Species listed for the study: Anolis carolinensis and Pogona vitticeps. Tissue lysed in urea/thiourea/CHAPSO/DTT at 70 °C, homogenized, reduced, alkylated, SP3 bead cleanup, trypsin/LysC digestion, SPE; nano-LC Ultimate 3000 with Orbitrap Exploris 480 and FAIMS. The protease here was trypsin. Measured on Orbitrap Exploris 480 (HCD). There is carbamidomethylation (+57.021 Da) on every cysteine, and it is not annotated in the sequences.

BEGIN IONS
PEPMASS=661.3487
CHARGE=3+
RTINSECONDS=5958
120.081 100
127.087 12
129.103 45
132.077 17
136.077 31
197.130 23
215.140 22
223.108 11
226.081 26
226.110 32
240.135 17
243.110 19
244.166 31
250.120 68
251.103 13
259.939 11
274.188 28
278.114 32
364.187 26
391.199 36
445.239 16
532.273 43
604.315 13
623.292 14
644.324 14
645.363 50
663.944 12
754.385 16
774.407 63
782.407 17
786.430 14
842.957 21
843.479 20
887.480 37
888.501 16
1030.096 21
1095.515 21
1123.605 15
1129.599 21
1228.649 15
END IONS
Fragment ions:
y2: 244.17
y4: 445.24
y5: 532.27
y6: 645.36
y7: 774.41
y8: 887.48
y10: 1129.60
y11: 1228.65
b2: 278.11
b3: 391.20
b6: 754.39
y1-H2O: 129.10
b5-H2O: 623.29
a2: 250.12
internal-SY-CO: 223.11
internal-NQ: 243.11
internal-SY: 251.10
internal-YIS: 364.19
Y immonium: 136.08
Possible peptides:
#1 NYISYIVNQLEISSNPK [0.99]
Modified residues: none
Elemental formula: C89H140N22O29
Mass error: +4.3 ppm
Share of listed intensity explained: 56%
Protein match: Collagen alpha-3(VI) chain isoform X2 (COL6A3, A0A6J0UD58)
Position in protein: 2638-2654
Residues whose order the peaks leave open: N1-Y2, S4-I6, N8-Q9, S14-N15, P16-K17